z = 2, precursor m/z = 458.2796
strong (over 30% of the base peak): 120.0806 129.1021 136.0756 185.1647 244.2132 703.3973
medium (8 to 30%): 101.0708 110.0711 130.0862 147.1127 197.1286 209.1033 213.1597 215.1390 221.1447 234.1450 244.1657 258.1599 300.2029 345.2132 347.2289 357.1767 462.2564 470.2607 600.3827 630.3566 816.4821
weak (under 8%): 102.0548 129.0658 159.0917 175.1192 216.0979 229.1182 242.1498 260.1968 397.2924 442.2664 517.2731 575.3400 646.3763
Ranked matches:
  VIGAIDLSK [99%]
Modified residues: none; Error: +1.1 ppm; Bond coverage: 8 of 8; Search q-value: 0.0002
Peak labels:
147.1127 → y1
234.1450 → y2
347.2289 → y3
462.2564 → y4
575.3400 → y5
646.3763 → y6
703.3973 → y7
816.4821 → y8
213.1597 → b2
129.1021 → y1-H2O
130.0862 → y1-NH3
185.1647 → a2
101.0708 → internal GA-CO
129.0658 → internal GA
229.1182 → internal ID
242.1498 → internal IGA
357.1767 → internal GAID

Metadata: The sample was prepared from Entamoeba histolytica HM-1:IMSS. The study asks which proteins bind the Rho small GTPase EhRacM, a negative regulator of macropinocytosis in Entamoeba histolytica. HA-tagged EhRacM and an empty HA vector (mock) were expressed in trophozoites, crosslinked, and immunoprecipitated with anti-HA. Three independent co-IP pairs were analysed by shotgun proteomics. Sample conditions: strain: HM-1:IMSS; material: trophozoites; genotype: empty vector (pEhEx-HA mock); treatment: DSP crosslinking; medium: BIS medium; extract: anti-HA co-immunoprecipitation eluate. Proteolysis: trypsin. Data were collected on Orbitrap Fusion Lumos.